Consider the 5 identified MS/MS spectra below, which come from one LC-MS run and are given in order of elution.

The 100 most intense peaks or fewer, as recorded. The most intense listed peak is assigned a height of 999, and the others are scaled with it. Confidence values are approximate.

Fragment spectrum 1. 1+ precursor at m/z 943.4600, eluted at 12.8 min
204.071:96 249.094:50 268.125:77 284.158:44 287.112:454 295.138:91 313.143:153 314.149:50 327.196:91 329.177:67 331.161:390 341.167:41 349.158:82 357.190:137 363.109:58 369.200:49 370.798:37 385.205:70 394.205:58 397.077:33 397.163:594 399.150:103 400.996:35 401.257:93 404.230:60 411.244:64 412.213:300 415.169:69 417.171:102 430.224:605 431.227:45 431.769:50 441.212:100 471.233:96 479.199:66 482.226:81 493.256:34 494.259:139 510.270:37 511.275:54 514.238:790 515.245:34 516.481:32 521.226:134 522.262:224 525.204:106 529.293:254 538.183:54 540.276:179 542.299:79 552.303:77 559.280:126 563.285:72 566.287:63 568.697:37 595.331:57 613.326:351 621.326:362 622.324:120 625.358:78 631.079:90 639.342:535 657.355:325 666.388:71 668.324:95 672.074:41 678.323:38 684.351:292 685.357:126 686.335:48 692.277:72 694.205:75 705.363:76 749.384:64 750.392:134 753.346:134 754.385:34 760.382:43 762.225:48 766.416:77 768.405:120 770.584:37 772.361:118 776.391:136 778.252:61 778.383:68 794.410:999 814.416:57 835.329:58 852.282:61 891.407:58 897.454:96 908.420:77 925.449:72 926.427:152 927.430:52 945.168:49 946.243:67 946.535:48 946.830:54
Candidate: TASAVVQHM, confident
Calculated mass: 942.4593 Da
Protein match: Splicing factor 3B subunit 1 (SF3B1, O75533)
Taxon: Homo sapiens
Explained peaks: 287.112 y2 | 415.169 y3 | 514.238 y4 | 613.326 y5 | 684.351 y6 | 331.161 b4 | 430.224 b5 | 529.293 b6 | 657.355 b7 | 794.410 b8 | 397.163 y3-H2O | 753.346 y7-H2O | 313.143 b4-H2O | 412.213 b5-H2O | 511.275 b6-H2O | 639.342 b7-H2O | 776.391 b8-H2O | 766.416 a8 | 925.449 parent-H2O | 926.427 parent-NH3 | 327.196 internal-VVQ | 329.177 internal-ASAV | 314.149 b4-H2O isotope | 431.227 b5 isotope | 515.245 y4 isotope | 685.357 y6 isotope | 927.430 parent-NH3 isotope

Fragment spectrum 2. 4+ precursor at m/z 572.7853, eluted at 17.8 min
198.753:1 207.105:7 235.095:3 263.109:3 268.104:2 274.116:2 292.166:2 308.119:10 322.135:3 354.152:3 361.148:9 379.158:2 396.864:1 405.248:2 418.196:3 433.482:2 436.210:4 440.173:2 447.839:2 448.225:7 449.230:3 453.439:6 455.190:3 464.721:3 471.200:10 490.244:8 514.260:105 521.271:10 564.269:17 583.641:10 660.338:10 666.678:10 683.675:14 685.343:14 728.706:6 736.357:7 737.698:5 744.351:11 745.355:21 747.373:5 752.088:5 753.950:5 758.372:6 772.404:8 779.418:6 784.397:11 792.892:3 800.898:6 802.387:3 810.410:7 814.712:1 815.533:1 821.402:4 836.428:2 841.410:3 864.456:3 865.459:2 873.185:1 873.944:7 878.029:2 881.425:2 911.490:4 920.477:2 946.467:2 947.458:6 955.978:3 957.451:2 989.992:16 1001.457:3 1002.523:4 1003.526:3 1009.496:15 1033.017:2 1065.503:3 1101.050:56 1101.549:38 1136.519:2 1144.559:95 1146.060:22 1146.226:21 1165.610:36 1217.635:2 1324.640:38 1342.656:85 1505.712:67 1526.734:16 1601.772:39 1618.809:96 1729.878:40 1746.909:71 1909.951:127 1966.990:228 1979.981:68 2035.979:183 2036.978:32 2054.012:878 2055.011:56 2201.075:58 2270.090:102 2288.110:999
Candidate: SFSGYKIYPGHGRRYARTDG, fairly confident
Calculated mass: 2287.1246 Da
Protein match: Large ribosomal subunit protein eL24 (RPL24, P83731)
Taxon: Homo sapiens
Explained peaks: 396.864 y10 3+ | 1342.656 y12 | 1505.712 y13 | 1618.809 y14 | 1746.909 y15 | 873.944 y15 2+ | 1909.951 y16 | 1966.990 y17 | 2054.012 y18 | 685.343 y18 3+ | 514.260 y18 4+ | 2201.075 y19 | 1101.050 y19 2+ | 322.135 b3 | 379.158 b4 | 946.467 b8 | 821.402 y7-NH3 | 1324.640 y12-H2O | 744.351 y13-H2O 2+ | 1601.772 y14-NH3 | 800.898 y14-H2O 2+ | 1729.878 y15-NH3 | 2035.979 y18-H2O | 361.148 b4-H2O | 464.721 b8-H2O 2+ | 1979.981 b17-NH3 | 989.992 b17-H2O 2+ | 207.105 a2 | 1144.559 parent 2+ | 2288.110 parent | 292.166 internal-YK | 308.119 internal-SGY | 405.248 internal-YKI | 436.210 internal-SGYK | 455.190 internal-FSGY | 1101.549 y19 2+ isotope | 2036.978 y18-H2O isotope | 2055.011 y18 isotope

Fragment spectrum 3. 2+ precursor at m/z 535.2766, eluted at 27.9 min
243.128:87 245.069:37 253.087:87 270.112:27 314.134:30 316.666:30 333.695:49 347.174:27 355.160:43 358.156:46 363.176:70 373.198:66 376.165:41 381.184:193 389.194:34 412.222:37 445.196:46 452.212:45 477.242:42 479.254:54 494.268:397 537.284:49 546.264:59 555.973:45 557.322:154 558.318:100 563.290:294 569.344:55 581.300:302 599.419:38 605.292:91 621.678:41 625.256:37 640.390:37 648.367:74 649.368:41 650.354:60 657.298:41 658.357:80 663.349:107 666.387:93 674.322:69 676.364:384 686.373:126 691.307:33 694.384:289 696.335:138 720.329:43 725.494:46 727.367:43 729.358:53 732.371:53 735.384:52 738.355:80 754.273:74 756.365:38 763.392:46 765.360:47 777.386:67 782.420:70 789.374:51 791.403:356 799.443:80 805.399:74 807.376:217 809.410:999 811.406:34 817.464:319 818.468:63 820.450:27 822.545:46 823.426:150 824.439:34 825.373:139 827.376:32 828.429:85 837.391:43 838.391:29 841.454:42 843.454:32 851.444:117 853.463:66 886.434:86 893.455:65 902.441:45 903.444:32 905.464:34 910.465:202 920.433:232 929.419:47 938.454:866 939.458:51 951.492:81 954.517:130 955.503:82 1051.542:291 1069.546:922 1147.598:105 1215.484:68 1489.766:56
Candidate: DHKLSLDEL, confident
Calculated mass: 1068.5451 Da
Explained peaks: 376.165 y3 | 817.464 y7 | 954.517 y8 | 253.087 b2 | 381.184 b3 | 494.268 b4 | 581.300 b5 | 694.384 b6 | 809.410 b7 | 938.454 b8 | 243.128 y2-H2O | 358.156 y3-H2O | 799.443 y7-H2O | 363.176 b3-H2O | 477.242 b4-NH3 | 563.290 b5-H2O | 676.364 b6-H2O | 791.403 b7-H2O | 920.433 b8-H2O | 666.387 a6 | 910.465 a8 | 1069.546 parent | 445.196 internal-SLDE | 818.468 y7 isotope | 939.458 b8 isotope

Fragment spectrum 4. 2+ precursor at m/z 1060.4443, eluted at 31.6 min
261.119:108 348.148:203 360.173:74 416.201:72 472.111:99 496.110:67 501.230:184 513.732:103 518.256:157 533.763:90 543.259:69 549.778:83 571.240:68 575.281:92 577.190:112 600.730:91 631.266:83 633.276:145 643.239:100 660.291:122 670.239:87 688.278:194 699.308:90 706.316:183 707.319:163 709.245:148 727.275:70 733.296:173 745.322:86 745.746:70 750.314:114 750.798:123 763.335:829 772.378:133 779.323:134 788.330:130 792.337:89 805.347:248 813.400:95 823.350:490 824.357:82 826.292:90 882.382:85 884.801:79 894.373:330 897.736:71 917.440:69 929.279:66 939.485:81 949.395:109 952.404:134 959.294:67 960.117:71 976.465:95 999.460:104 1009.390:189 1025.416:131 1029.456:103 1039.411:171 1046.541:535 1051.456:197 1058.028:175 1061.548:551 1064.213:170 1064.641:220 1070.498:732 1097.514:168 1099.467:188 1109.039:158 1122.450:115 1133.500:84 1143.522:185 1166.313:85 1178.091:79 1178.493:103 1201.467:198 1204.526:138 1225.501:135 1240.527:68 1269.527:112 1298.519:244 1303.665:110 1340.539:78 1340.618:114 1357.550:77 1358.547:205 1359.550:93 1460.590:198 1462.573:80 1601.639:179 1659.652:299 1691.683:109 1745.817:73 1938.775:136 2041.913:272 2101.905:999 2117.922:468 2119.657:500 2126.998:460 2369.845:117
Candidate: STAGASGGAYGSQMMGGMGLSNQ, confident
Calculated mass: 2118.8769 Da
Explained peaks: 261.119 y2 | 348.148 y3 | 518.256 y5 | 706.316 y7 | 763.335 y8 | 894.373 y9 | 1025.416 y10 | 1240.527 y12 | 1460.590 y14 | 660.291 b9 | 823.350 b10 | 1357.550 b15 | 1659.652 b19 | 501.230 y5-NH3 | 745.322 y8-H2O | 571.240 b8-H2O | 805.347 b10-H2O | 949.395 b12-H2O | 1340.539 b15-NH3 | 1051.456 parent-H2O 2+ | 707.319 y7 isotope | 824.357 b10 isotope

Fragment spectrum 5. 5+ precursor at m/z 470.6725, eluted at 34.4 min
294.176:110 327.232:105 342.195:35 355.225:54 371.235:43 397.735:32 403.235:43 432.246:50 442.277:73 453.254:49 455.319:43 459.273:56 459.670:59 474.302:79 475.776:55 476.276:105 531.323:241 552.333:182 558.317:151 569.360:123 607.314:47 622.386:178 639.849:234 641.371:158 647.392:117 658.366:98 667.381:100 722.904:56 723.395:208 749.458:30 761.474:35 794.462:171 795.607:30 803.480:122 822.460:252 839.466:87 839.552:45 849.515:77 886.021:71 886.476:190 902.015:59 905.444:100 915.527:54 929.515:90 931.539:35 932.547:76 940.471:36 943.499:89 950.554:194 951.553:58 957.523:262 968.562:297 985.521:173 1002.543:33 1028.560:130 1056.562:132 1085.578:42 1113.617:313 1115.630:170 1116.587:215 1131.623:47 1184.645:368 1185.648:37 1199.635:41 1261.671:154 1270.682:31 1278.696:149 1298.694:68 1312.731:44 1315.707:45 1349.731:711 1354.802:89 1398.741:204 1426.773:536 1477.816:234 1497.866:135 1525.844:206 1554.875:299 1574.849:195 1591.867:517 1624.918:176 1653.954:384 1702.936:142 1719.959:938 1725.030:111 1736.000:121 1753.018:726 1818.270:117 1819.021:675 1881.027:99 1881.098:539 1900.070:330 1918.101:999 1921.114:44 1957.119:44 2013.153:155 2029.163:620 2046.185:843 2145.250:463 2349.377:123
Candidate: GFVKVVKNKAYFKRYQVKF, confident
Calculated mass: 2348.3521 Da
Protein match: Large ribosomal subunit protein uL18 (RPL5, P46777)
Taxon: Homo sapiens
Explained peaks: 294.176 y2 | 968.562 y7 | 1115.630 y8 | 558.317 y8 2+ | 1278.696 y9 | 639.849 y9 2+ | 1349.731 y10 | 1477.816 y11 | 1591.867 y12 | 1719.959 y13 | 1819.021 y14 | 1918.101 y15 | 2046.185 y16 | 2145.250 y17 | 459.273 y18 5+ | 531.323 b5 | 1957.119 b16 | 476.276 y7-NH3 2+ | 1261.671 y9-NH3 | 1574.849 y12-NH3 | 1702.936 y13-NH3 | 2029.163 y16-NH3 | 371.235 b7-NH3 2+ | 327.232 internal-VKV | 442.277 internal-KNKA | 474.302 internal-FVKV

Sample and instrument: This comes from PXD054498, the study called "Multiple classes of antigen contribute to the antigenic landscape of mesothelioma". The sample was obtained from Homo sapiens. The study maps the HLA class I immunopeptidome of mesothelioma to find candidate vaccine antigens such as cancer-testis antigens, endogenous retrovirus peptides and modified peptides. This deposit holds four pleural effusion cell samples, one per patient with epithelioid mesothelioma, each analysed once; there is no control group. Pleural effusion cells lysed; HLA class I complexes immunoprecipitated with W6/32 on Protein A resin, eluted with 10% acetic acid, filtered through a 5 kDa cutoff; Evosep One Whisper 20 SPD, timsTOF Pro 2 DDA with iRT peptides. The sample: material: pleural effusion cells; clinical group: epithelioid malignant pleural mesothelioma; extract: HLA class I peptides (W6/32 immunoprecipitation). Data were acquired on peptides that had not been treated with a protease. Data were collected on Bruker Daltonics timsTOF series.